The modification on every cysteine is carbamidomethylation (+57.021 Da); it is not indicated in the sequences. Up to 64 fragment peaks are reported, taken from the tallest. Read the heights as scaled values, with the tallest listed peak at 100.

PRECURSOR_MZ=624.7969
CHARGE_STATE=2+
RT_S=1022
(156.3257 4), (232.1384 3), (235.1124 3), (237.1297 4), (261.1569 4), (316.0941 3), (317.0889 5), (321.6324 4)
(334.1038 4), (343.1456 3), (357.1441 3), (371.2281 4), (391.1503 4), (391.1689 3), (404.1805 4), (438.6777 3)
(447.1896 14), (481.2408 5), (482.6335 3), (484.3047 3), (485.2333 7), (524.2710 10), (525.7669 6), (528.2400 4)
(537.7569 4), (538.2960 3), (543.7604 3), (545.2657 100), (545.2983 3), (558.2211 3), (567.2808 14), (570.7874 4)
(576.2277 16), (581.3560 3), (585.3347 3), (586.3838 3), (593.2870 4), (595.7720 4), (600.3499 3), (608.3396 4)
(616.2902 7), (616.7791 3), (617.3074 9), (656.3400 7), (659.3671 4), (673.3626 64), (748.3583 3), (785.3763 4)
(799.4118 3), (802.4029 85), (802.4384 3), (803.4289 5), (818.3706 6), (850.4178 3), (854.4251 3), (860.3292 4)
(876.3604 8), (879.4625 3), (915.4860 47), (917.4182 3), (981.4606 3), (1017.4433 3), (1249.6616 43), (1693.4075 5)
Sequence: DSMLEKPTDGR, 99%
Monoisotopic mass: 1247.5816 Da
Error: -1.9 ppm
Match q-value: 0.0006
Residues whose order the peaks leave open: S2-M3, P7-D9, G10-R11
Peak annotations:
  232.14 y2
  316.09 b3-H2O
  334.10 b3
  371.23 LEK internal
  447.19 b4
  528.24 y5-NH3
  545.27 y5
  558.22 b5-H2O
  567.28 y10++
  576.23 b5
  616.29 precursor-NH3++
  656.34 y6-NH3
  673.36 y6
  785.38 y7-NH3
  802.40 y7
  915.49 y8
  1017.44 b9

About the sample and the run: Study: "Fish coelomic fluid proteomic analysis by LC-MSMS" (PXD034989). The proteins were cleaved with trypsin. Recorded on timsTOF Pro.